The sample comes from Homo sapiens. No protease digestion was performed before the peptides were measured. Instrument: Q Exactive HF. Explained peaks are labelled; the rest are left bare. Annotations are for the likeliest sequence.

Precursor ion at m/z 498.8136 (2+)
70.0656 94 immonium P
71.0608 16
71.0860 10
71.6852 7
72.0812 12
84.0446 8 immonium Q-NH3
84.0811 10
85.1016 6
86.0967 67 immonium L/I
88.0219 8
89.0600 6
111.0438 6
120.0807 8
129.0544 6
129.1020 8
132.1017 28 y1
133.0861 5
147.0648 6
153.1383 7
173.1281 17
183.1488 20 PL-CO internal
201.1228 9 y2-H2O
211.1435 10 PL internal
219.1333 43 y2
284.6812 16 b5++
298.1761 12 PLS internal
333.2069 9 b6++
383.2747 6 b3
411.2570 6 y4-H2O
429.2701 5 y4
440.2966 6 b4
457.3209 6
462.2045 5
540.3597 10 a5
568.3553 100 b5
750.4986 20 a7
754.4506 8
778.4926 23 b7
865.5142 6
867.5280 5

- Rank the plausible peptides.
  RILGQPLSI (98%)

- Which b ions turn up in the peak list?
  b3, b4, b5, b6 and b7.

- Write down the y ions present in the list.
  y1, y2 and y4.